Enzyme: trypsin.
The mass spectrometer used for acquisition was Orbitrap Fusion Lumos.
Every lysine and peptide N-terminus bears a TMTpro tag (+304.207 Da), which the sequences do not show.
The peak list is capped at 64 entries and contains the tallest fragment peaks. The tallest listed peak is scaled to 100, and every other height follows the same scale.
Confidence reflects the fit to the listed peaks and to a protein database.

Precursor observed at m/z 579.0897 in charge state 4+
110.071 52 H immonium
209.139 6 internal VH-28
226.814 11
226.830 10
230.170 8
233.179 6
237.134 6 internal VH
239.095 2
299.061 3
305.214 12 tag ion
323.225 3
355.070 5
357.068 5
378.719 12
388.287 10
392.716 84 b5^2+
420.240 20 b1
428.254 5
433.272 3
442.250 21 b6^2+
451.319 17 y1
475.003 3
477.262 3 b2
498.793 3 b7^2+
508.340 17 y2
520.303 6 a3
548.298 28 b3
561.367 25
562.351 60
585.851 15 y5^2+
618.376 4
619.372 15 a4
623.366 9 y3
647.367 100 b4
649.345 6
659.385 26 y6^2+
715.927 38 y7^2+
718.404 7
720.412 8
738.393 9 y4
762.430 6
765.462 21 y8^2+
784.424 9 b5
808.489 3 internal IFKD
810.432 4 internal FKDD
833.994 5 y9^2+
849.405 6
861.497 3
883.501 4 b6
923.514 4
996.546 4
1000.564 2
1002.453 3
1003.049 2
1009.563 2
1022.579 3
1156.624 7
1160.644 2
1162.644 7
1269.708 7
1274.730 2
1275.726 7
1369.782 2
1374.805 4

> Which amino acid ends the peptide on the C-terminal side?
That is lysine (K).

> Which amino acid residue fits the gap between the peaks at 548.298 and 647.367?
The residue mass of valine (V) is 99.068, which matches the gap of 99.069.

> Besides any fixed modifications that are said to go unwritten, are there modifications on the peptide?
Yes. Modification list: deamidation on N1.

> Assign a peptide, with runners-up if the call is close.
N[Deamidated]GAVHVIFKDDGK
Conf.: 0.99
Not ruled out: none in contention